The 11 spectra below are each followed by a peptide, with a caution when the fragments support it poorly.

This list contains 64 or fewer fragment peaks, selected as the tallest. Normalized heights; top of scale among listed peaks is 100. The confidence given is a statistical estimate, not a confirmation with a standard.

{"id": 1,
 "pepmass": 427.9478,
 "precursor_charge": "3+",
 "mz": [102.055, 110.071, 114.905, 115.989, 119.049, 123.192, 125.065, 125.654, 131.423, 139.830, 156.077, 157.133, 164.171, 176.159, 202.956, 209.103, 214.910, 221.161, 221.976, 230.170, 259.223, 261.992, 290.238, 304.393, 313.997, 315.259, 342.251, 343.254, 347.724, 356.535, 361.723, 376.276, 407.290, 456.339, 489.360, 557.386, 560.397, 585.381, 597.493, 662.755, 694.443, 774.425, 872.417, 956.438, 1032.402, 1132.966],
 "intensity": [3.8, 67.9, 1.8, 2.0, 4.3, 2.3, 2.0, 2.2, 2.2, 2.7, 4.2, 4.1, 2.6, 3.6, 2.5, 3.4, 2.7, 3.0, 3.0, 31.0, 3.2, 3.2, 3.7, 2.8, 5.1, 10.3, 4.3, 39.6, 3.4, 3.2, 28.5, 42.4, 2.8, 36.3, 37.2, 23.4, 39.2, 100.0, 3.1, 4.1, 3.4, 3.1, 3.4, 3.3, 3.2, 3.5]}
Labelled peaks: 102.055 -> imm E, 110.071 -> imm H, 209.103 -> internal HA, 230.170 -> cleaved tag, 315.259 -> a1, 343.254 -> b1, 361.723 -> b4²⁺, 376.276 -> y1, 456.339 -> b2, 489.360 -> y2, 557.386 -> a3, 560.397 -> y3, 585.381 -> b3
Assignment: [+229.1629]-LLEHALK[+229.1629] (98%)
Precursor error: -0.5 ppm; Bonds covered: 6 of 6; Precursor neutral mass: 1280.822 Da

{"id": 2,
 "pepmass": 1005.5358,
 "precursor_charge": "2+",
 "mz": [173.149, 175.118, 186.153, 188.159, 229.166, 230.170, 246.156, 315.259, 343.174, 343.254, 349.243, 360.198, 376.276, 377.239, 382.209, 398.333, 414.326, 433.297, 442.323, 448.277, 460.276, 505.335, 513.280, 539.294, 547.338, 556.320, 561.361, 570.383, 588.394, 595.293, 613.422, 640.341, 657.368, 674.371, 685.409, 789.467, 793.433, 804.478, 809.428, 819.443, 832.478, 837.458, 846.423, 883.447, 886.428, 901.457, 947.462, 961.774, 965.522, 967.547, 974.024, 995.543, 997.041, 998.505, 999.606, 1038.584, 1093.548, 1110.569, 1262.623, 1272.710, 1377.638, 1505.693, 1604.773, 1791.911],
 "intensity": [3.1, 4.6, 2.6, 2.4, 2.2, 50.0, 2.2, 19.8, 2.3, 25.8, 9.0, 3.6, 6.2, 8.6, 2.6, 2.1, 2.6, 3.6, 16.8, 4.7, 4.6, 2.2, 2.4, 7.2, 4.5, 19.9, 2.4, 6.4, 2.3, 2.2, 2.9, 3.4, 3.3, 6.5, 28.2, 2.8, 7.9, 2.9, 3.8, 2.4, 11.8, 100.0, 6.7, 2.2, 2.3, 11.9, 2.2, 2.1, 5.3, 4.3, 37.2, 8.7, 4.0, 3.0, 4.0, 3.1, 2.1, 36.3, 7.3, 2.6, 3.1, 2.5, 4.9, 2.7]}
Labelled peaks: 230.170 -> cleaved tag, 349.243 -> a1, 376.276 -> y1, 377.239 -> b1, 433.297 -> y2, 460.276 -> b2-CH4SO, 547.338 -> y3, 674.371 -> b4-CH4SO, 789.467 -> y5, 846.423 -> b6-CH4SO, 947.462 -> b7-CH4SO, 999.606 -> y7, 1272.710 -> y10
Assignment: [+229.1629]-FM[+15.9949]VDGDTPLIENGK[+229.1629] (90%)
Precursor error: +1.3 ppm; Bonds covered: 7 of 13; Protein match: Unconventional myosin-Id (MYO1D, F1PRN2); Position in protein: 282-295; Precursor neutral mass: 2009.057 Da

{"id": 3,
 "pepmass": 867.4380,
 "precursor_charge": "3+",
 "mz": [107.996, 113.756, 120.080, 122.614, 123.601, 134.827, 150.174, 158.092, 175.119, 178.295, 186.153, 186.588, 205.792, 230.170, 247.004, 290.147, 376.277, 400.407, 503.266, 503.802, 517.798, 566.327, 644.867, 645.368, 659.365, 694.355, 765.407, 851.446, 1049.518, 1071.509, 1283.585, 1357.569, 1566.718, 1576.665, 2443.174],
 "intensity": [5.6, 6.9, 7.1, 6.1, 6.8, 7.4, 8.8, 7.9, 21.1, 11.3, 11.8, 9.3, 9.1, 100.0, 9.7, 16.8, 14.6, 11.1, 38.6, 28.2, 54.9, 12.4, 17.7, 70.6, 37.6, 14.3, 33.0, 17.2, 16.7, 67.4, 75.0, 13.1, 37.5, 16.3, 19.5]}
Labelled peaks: 158.092 -> y1-NH3, 175.119 -> y1, 230.170 -> cleaved tag, 503.266 -> b3, 517.798 -> b6²⁺, 566.327 -> b7²⁺, 659.365 -> b8²⁺, 765.407 -> b10²⁺, 851.446 -> b12²⁺, 1049.518 -> y18²⁺, 1071.509 -> y11, 1283.585 -> y13, 1566.718 -> y15
Assignment: [+229.1629]-ASDSSK[+229.1629]PWPDATTYSAGSASR (90%)
Precursor error: +0.1 ppm; Bonds covered: 7 of 20; Protein match: Thyroid hormone receptor associated protein 3 (THRAP3, A0A8C0P4V2); Position in protein: 216-236; Precursor neutral mass: 2599.292 Da

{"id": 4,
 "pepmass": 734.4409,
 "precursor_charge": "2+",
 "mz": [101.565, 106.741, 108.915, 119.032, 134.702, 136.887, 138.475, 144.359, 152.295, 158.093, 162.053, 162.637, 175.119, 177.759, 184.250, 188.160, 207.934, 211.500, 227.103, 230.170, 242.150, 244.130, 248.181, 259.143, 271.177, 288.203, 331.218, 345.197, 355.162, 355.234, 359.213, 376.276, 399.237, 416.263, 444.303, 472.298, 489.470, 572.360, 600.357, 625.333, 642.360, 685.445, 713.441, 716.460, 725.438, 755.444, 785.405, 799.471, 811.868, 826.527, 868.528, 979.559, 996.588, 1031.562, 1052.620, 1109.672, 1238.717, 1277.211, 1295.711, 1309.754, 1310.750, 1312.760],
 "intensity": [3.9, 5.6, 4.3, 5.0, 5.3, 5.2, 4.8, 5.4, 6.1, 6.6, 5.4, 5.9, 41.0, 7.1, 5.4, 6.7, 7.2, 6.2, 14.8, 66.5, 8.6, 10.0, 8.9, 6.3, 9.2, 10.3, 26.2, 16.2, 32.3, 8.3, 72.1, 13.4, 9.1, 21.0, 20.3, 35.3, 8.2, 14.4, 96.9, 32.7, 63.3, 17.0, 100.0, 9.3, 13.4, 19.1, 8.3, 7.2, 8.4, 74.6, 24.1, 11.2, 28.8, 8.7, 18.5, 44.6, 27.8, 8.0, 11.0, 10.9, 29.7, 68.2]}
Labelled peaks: 158.093 -> y1-NH3, 175.119 -> y1, 227.103 -> internal PE, 230.170 -> cleaved tag, 242.150 -> internal LQ, 271.177 -> y2-NH3, 288.203 -> y2, 331.218 -> a1, 355.162 -> internal PEQ, 355.234 -> internal LQL, 359.213 -> b1, 399.237 -> y3-NH3, 416.263 -> y3, 444.303 -> a2, 472.298 -> b2, 572.360 -> a3, 600.357 -> b3, 625.333 -> y5-NH3, 642.360 -> y5, 685.445 -> a4, 713.441 -> b4, 725.438 -> precursor-H2O²⁺, 755.444 -> y6, 826.527 -> b5, 868.528 -> y7, 979.559 -> y8-NH3, 996.588 -> y8, 1052.620 -> b7, 1109.672 -> y9
Assignment: [+229.1629]-ELQLIPEQLR (99%)
Precursor error: +0.9 ppm; Bonds covered: 8 of 9; Protein match: Nucleoporin 88 (NUP88, A0A8C0PN84); Position in protein: 662-671; Precursor neutral mass: 1466.867 Da

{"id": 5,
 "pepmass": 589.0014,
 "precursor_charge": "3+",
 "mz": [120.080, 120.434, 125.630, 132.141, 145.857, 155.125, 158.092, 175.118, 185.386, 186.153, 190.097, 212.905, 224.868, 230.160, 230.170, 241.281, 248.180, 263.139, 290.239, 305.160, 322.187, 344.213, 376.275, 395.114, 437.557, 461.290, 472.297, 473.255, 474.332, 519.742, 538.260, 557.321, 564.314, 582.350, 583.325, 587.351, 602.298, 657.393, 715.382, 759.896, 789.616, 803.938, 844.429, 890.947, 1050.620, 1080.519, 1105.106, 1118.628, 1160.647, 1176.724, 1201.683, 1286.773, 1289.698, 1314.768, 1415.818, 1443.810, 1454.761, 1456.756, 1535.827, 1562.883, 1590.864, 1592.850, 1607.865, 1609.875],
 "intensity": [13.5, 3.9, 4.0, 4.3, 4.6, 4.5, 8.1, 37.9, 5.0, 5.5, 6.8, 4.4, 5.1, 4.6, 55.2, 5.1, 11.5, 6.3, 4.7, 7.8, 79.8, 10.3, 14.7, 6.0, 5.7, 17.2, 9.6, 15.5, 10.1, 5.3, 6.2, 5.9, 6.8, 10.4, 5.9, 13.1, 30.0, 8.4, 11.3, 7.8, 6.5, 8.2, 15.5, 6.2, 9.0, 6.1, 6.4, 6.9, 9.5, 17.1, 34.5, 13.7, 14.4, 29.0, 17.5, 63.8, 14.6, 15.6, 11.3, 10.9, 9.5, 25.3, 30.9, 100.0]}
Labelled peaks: 120.080 -> imm F, 158.092 -> y1-NH3, 175.118 -> y1, 230.170 -> cleaved tag, 305.160 -> y2-NH3, 322.187 -> y2, 344.213 -> b1, 461.290 -> y5²⁺, 473.255 -> b2, 564.314 -> y4, 582.350 -> y7²⁺, 583.325 -> precursor-NH3³⁺, 602.298 -> b3, 715.382 -> b4, 844.429 -> b5, 1050.620 -> y6, 1201.683 -> b6, 1286.773 -> a7, 1314.768 -> b7, 1415.818 -> a8, 1443.810 -> b8, 1562.883 -> a9, 1590.864 -> b9
Assignment: [+229.1629]-NEEIEK[+229.1629]LEFR (99%)
Precursor error: +0.0 ppm; Bonds covered: 9 of 9; Protein match: A-kinase anchoring protein 9 (AKAP9, A0A8C0T9C7); Position in protein: 2142-2151; Precursor neutral mass: 1763.982 Da

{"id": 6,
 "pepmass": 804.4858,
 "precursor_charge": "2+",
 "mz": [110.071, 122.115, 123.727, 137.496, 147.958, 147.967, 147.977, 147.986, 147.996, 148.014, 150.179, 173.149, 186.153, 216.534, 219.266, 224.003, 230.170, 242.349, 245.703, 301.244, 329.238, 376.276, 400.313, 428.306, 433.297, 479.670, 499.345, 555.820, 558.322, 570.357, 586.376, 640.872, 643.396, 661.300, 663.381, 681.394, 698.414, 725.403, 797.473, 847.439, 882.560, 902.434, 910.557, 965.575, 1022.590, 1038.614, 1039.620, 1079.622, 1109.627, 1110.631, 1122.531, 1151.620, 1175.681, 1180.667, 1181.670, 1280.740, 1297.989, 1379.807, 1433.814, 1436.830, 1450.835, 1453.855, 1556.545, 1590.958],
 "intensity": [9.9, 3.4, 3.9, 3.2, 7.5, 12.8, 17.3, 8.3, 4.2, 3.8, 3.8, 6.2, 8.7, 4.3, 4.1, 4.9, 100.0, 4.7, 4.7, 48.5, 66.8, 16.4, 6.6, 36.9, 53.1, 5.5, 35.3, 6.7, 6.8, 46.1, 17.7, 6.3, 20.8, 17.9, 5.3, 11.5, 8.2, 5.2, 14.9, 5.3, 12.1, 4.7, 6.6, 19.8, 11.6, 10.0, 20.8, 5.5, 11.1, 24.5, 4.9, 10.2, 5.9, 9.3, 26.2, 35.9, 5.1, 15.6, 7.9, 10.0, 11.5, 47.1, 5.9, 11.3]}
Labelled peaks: 110.071 -> imm H, 230.170 -> cleaved tag, 301.244 -> a1, 329.238 -> b1, 376.276 -> y1, 400.313 -> a2, 428.306 -> b2, 433.297 -> y2, 499.345 -> b3, 570.357 -> y3, 586.376 -> b4, 643.396 -> b5, 681.394 -> y4-NH3, 698.414 -> y4, 797.473 -> b7, 882.560 -> a8, 910.557 -> b8, 965.575 -> y7, 1022.590 -> y8, 1038.614 -> b9, 1109.627 -> y9, 1175.681 -> b10, 1180.667 -> y10
Assignment: [+229.1629]-VVASGPGLQHGK[+229.1629] (99%)
Precursor error: +0.6 ppm; Bonds covered: 10 of 11; Protein match: Filamin B (FLNB, A0A8C0PEU4); Position in protein: 1136-1147; Precursor neutral mass: 1606.957 Da

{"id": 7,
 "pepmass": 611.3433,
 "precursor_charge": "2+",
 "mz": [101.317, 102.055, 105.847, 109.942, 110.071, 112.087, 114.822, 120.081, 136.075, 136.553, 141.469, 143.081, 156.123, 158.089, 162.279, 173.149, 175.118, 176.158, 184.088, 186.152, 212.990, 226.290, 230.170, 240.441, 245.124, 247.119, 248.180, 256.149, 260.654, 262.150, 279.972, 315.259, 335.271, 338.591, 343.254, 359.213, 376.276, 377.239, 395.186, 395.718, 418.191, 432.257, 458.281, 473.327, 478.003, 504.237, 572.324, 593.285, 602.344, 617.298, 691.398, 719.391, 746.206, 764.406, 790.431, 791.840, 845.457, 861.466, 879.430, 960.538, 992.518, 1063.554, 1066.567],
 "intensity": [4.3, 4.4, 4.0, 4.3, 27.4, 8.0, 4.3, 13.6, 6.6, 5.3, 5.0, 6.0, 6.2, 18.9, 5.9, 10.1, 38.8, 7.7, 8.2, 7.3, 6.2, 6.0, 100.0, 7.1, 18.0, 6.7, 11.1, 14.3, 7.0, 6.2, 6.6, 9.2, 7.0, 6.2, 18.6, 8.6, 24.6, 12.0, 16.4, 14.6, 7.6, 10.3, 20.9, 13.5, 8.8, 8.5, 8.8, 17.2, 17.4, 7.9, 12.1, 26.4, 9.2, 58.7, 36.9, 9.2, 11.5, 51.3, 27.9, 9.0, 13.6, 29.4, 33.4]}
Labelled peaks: 112.087 -> imm R-NH3, 120.081 -> imm F, 143.081 -> internal AA, 158.089 -> y1-NH3, 175.118 -> y1, 230.170 -> cleaved tag, 245.124 -> y2-NH3, 262.150 -> y2, 315.259 -> a1, 343.254 -> b1, 432.257 -> y4, 458.281 -> b2, 572.324 -> b4, 602.344 -> precursor-H2O²⁺, 691.398 -> a5, 719.391 -> b5, 764.406 -> y8, 790.431 -> b6, 861.466 -> b7, 879.430 -> y9, 960.538 -> b8
Assignment: [+229.1629]-LDGGFAAVSR (99%)
Precursor error: +0.3 ppm; Bonds covered: 8 of 9; Protein match: Ribosome assembly protein METTL17, mitochondrial (METTL17, A0A8C0SAD6); Position in protein: 168-177; Precursor neutral mass: 1220.672 Da

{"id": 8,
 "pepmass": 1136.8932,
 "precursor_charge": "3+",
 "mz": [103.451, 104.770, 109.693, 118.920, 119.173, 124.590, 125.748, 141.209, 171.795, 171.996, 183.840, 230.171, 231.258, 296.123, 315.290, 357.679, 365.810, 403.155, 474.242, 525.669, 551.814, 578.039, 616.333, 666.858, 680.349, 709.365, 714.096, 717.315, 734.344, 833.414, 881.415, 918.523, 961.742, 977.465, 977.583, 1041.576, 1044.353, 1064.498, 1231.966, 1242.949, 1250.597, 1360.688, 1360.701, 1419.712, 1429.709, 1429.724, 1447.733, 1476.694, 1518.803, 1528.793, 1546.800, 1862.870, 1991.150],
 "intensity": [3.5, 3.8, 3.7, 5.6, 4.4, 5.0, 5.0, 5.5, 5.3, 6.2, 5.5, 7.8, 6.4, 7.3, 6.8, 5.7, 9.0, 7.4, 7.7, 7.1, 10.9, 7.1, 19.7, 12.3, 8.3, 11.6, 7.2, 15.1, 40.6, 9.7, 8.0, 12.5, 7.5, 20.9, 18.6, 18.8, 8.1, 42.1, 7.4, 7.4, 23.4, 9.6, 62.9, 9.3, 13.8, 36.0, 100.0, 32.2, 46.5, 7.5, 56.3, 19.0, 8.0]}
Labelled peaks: 230.171 -> cleaved tag, 474.242 -> b2, 551.814 -> b6²⁺, 616.333 -> b7²⁺, 717.315 -> y8-NH3, 734.344 -> y8, 833.414 -> y9, 918.523 -> b4, 977.465 -> y11, 1064.498 -> y12, 1250.597 -> y14, 1360.701 -> b8, 1429.724 -> b9-H2O, 1447.733 -> b9, 1476.694 -> y16, 1518.803 -> a10, 1528.793 -> b10-H2O, 1546.800 -> b10, 1862.870 -> y20
Assignment: [+229.1629]-EDK[+229.1629]SPSEESVPTTSPESVSGSVPSSGSSGR (90%)
Precursor error: -0.1 ppm; Bonds covered: 13 of 29; Protein match: RAD23 homolog A, nucleotide excision repair protein (RAD23A, A0A8C0TLT1); Position in protein: 120-149; Precursor neutral mass: 3407.658 Da

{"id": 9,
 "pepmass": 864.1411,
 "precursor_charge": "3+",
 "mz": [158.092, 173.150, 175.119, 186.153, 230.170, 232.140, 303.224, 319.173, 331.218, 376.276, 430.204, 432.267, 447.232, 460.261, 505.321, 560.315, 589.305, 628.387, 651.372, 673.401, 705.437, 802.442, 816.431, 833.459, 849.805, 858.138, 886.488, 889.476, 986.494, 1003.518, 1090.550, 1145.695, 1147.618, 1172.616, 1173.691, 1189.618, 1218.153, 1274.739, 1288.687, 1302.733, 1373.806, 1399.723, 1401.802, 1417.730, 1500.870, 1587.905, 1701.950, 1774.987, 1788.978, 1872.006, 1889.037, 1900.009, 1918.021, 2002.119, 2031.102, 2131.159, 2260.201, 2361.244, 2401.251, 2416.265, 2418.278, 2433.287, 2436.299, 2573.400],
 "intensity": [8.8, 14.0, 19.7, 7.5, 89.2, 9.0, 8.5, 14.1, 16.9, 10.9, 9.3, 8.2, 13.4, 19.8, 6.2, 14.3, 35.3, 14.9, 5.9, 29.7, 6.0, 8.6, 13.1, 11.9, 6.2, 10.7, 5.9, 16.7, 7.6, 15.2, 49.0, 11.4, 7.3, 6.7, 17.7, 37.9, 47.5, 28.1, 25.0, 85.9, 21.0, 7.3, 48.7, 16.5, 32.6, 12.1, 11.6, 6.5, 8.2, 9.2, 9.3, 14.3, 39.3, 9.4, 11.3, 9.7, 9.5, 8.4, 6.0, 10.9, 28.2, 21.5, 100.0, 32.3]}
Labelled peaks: 158.092 -> y1-NH3, 175.119 -> y1, 230.170 -> cleaved tag, 232.140 -> y2, 303.224 -> a1, 319.173 -> y3, 331.218 -> b1, 430.204 -> y4-NH3, 432.267 -> a2, 447.232 -> y4, 460.261 -> b2, 560.315 -> y5, 589.305 -> b3, 673.401 -> y6, 802.442 -> y7, 816.431 -> b5, 858.138 -> precursor-H2O³⁺, 889.476 -> y8, 986.494 -> y9-NH3, 1003.518 -> y9, 1090.550 -> y10, 1145.695 -> a6, 1173.691 -> b6, 1189.618 -> y11, 1274.739 -> a7, 1288.687 -> y12, 1302.733 -> b7, 1373.806 -> a8, 1399.723 -> y13-H2O, 1401.802 -> b8, 1417.730 -> y13, 1500.870 -> b9, 1587.905 -> b10, 1701.950 -> b11, 1774.987 -> y14, 1788.978 -> b12, 1872.006 -> y15-NH3, 1889.037 -> y15, 1900.009 -> b13-H2O, 1918.021 -> b13, 2002.119 -> y16, 2031.102 -> b14, 2131.159 -> y17, 2260.201 -> y18
Assignment: [+229.1629]-TEELNK[+229.1629]EVVSNSELLQSGR (99%)
Precursor error: -0.0 ppm; Bonds covered: 18 of 18; Precursor neutral mass: 2589.401 Da

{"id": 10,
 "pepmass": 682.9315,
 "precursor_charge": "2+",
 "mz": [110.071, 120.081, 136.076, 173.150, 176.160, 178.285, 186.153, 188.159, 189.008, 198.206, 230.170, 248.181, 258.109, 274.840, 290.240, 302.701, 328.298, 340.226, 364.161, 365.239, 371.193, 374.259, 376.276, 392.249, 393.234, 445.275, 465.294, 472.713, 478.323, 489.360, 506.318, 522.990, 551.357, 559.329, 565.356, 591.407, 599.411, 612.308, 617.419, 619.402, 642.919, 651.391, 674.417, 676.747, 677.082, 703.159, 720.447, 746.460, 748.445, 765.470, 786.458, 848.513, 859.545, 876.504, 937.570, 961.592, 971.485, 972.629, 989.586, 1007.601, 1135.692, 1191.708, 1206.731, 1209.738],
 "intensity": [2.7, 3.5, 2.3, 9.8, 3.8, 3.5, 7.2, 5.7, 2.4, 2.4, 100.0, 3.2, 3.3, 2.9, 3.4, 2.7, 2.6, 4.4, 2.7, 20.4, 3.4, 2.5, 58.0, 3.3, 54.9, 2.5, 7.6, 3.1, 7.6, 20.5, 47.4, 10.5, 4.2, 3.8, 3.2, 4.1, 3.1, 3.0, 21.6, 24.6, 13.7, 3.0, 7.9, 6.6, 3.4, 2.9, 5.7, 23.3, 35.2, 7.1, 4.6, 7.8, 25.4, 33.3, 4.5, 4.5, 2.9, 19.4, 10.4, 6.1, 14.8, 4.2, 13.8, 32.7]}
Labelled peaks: 136.076 -> imm Y, 230.170 -> cleaved tag, 258.109 -> internal EQ, 365.239 -> a1, 371.193 -> internal LEQ, 376.276 -> y1, 393.234 -> b1, 478.323 -> a2, 489.360 -> y2, 506.318 -> b2, 591.407 -> a3, 599.411 -> y3-H2O, 617.419 -> y3, 619.402 -> b3, 674.417 -> precursor-NH3²⁺, 720.447 -> a4, 746.460 -> y4, 748.445 -> b4, 848.513 -> a5, 859.545 -> y5, 876.504 -> b5, 961.592 -> a6, 972.629 -> y6, 989.586 -> b6
Assignment: [+229.1629]-YLLEQIK[+229.1629] (80%); else [+229.1629]-YIIEQIK[+229.1629] (20%)
The sequence fits with Ile and with Leu.
Precursor neutral mass: 1363.848 Da

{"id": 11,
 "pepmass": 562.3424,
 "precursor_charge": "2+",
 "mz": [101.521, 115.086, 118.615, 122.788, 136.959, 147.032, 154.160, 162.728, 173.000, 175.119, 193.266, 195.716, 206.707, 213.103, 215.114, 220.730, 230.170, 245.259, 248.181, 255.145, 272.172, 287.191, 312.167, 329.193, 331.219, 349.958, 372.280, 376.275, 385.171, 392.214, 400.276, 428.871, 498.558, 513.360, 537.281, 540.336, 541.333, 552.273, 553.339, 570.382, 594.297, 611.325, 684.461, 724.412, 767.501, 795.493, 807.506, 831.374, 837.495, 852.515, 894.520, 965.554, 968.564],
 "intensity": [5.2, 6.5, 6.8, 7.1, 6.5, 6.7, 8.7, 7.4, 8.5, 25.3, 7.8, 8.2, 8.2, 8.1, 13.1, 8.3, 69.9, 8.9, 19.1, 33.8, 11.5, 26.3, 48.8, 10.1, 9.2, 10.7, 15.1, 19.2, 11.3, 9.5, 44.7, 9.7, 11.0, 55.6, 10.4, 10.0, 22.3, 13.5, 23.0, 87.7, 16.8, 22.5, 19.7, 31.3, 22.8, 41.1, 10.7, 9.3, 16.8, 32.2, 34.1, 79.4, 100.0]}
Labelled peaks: 175.119 -> y1, 230.170 -> cleaved tag, 255.145 -> y2-NH3, 272.172 -> y2, 287.191 -> b1, 312.167 -> y3-NH3, 329.193 -> y3, 372.280 -> a2, 400.276 -> b2, 513.360 -> b3, 537.281 -> y5-NH3, 553.339 -> precursor-H2O²⁺, 570.382 -> b4, 594.297 -> y6-NH3, 611.325 -> y6, 724.412 -> y7, 767.501 -> a6, 795.493 -> b6, 837.495 -> y8, 852.515 -> b7
Assignment: [+229.1629]-GLLGPQGPR (99%)
Precursor error: -0.9 ppm; Bonds covered: 7 of 8; Protein match: Collagen type V alpha 2 chain (COL5A2, A0A8C0N620); Position in protein: 1119-1127; Precursor neutral mass: 1122.670 Da

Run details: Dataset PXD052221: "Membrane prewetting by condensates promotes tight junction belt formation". Sample species: Canis lupus familiaris. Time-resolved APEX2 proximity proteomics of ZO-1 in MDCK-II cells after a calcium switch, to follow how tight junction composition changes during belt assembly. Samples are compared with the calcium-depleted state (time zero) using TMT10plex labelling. Proteins were digested with trypsin. The instrument used was Orbitrap Fusion Lumos.